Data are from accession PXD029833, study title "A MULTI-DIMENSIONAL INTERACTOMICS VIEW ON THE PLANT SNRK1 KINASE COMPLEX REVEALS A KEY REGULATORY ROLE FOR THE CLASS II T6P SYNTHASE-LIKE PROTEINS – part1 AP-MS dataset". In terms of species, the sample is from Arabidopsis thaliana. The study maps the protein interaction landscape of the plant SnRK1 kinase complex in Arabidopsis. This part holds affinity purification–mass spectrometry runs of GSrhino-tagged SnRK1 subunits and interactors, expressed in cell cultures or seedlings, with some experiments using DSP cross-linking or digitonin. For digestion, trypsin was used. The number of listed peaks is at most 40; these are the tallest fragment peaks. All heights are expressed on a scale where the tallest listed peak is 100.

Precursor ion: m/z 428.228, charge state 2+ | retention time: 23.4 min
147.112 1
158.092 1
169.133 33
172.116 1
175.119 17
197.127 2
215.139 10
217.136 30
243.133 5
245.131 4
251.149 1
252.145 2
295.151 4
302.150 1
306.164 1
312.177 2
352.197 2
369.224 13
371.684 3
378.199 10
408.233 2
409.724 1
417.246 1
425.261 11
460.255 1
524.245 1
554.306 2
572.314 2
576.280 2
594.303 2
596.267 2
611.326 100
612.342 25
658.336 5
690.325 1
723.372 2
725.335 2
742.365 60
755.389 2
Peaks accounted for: 611.326 y_5; 742.365 y_6; 217.136 a_2; 175.119 y_1; 425.261 y_3; 215.139 internal EI-CO; 243.133 internal EI; 295.151 y_2-NH3; 245.131 b_2; 371.684 y_6^2; 312.177 y_2; 554.306 y_4; 594.303 y_5-NH3; 725.335 y_6-NH3; 408.233 y_3-NH3; 158.092 y_1-NH3; 306.164 y_5^2; 251.149 internal IH; 302.150 b_3
Sequence: IMGEIHR, probability 0.50; or LMGEIHR, probability 0.50
Leucine and isoleucine cannot be told apart here.
Observed mass: 854.441 Da